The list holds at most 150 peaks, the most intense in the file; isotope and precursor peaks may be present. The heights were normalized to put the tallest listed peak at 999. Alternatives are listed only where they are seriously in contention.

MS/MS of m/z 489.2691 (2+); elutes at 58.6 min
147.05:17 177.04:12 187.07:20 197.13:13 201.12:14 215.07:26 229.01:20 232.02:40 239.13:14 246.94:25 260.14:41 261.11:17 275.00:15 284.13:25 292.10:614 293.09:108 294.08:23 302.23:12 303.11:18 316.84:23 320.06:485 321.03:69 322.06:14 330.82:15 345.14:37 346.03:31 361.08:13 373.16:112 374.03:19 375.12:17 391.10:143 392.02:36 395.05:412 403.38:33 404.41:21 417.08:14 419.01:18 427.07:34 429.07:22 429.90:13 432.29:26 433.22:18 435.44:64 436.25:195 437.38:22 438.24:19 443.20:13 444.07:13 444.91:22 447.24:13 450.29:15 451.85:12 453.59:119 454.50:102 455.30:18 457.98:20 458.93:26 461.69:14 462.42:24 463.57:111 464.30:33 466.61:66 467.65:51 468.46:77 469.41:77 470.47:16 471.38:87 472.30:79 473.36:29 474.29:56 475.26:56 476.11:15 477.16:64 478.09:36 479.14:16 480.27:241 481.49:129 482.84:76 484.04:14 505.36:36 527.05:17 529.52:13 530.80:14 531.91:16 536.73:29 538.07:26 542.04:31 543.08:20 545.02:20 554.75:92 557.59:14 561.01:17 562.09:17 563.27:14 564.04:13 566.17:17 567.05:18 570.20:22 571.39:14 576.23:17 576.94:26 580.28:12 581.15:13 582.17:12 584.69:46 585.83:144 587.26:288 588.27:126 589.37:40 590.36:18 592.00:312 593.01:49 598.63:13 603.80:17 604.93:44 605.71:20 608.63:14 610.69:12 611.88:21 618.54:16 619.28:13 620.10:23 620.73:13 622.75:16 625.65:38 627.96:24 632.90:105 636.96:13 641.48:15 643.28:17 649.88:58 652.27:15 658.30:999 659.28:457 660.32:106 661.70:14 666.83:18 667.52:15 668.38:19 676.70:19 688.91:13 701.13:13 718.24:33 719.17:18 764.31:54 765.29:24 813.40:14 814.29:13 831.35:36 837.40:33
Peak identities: 260.14: y2 +IK; 373.16: y3 +I; 587.26: y5 +VD; 658.30: y6 +A; 320.06: b2 +[Carbamidomethyl]-DF; 391.10: b3 +A; 718.24: b6 +VDI; 831.35: b7 +I; 292.10: a2; 480.27: p-H2O^2+; 374.03: y3 M+1; 392.02: b3 M+1; 588.27: y5 M+1; 659.28: y6 M+1; 719.17: b6 M+1
Peptide call: [Carbamidomethyl]-DFAVDIIK
Match probability: 55%
Lower-ranked matches: D[Carbamidomethyl]FAVDIIK, probability 30%; something unlisted, probability 15%
Observed mass: 976.524 Da

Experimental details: Conditions of this sample: material: liver. Digest: trypsin. The peptide ions were fragmented by CID. The fragment scans are low resolution (about ±0.5 m/z).